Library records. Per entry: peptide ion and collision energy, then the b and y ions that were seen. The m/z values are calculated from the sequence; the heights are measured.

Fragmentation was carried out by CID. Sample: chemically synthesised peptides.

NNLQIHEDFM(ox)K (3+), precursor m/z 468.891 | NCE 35
'147.113','1'[y1]  '221.112','1'[y3(2+)]  '229.093','11'[b2]  '278.625','1'[y4(2+)]  '294.148','1'[y2]  '342.177','6'[b3]  '343.147','1'[y5(2+)]  '360.693','1'[b6(2+)]
'411.676','17'[y6(2+)]  '425.214','1'[b7(2+)]  '441.217','4'[y3]  '468.218','1'[y7(2+)]  '470.236','1'[b4]  '482.728','1'[b8(2+)]  '532.247','28'[y8(2+)]  '556.244','2'[y4]
'556.262','2'[b9(2+)]  '583.320','1'[b5]  '588.790','100'[y9(2+)]  '645.811','19'[y10(2+)]  '685.286','7'[y5]  '720.379','1'[b6]  '822.345','1'[y6]  '935.429','1'[y7]
'1063.488','1'[y8]  '1111.517','1'[b9]

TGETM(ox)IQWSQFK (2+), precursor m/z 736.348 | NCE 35
'288.119','6'[b3]  '294.181','16'[y2]  '389.167','6'[b4]  '412.208','1'[y6(2+)]  '422.240','12'[y3]  '468.751','1'[y7(2+)]  '509.272','80'[y4]  '536.202','10'[b5]
'542.268','2'[y8(2+)]  '592.792','23'[y9(2+)]  '649.286','28'[b6]  '657.313','4'[y10(2+)]  '685.824','5'[y11(2+)]  '695.351','100'[y5]  '777.345','23'[b7]  '823.410','75'[y6]
'936.494','49'[y7]  '963.424','30'[b8]  '1050.456','9'[b9]  '1083.529','20'[y8]  '1178.515','11'[b10]  '1184.577','22'[y9]  '1313.620','1'[y10]  '1325.583','10'[b11]
'1370.641','1'[y11]

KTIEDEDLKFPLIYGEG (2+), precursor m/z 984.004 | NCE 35
'343.234','3'[b3]  '425.167','19'[y4]  '472.277','6'[b4]  '512.279','1'[y9(2+)]  '538.251','10'[y5]  '587.304','21'[b5]  '610.314','1'[b10(2+)]  '626.335','1'[y11(2+)]
'651.335','3'[y6]  '658.840','1'[b11(2+)]  '715.382','12'[b12(2+)]  '716.346','12'[b6]  '748.369','85'[y13(2+)]  '748.388','85'[y7]  '771.924','42'[b13(2+)]  '831.373','78'[b7]
'853.456','67'[b14(2+)]  '881.967','27'[b15(2+)]  '895.456','68'[y8]  '944.457','67'[b8]  '946.488','100'[b16(2+)]  '1023.551','35'[y9]  '1072.552','74'[b9]  '1136.635','66'[y10]
'1219.620','79'[b10]  '1251.662','19'[y11]  '1316.673','4'[b11]  '1380.705','26'[y12]  '1429.757','29'[b12]  '1495.731','20'[y13]  '1542.841','54'[b13]  '1624.774','10'[y14]
'1705.905','1'[b14]  '1737.858','8'[y15]  '1762.926','1'[b15]  '1838.906','8'[y16]